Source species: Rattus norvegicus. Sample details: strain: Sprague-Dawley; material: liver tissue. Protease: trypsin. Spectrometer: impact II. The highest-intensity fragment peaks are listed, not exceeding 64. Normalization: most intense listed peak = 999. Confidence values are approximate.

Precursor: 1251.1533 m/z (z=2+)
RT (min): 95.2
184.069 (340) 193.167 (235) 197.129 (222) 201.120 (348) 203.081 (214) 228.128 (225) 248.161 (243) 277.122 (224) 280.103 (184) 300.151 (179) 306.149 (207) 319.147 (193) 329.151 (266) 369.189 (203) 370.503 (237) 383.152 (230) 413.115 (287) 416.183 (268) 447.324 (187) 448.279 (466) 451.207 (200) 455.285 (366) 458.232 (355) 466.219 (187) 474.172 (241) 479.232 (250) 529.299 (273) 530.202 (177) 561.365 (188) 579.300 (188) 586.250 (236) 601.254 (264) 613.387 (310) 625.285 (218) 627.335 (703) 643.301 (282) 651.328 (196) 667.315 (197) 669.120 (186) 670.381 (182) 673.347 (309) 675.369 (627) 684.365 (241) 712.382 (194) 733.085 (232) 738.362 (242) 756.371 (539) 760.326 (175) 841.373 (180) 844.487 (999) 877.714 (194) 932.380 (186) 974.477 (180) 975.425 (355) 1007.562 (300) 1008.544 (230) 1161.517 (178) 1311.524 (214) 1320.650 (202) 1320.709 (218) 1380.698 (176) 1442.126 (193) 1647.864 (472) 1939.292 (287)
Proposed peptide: EVGDIEIVVNNAGAIYPADLLSTK
Probability correct: 90%
Close rivals: none close
Molecular formula: C111H181N27O38
Monoisotopic mass: 2500.3061 Da
Bond coverage: 7 of 23
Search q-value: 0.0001
Taxon: Rattus norvegicus
Order not fixed by the main ion series: E1-E6, V8-I15, P17-D19, L21-S22, T23-K24
Annotation: a2 201.120, y2 248.161, b4-H2O 383.152, y4 448.279, y5 561.365, b6-H2O 625.285, b6 643.301, b7-H2O 738.362, b7 756.371, y8 844.487, y9 1007.562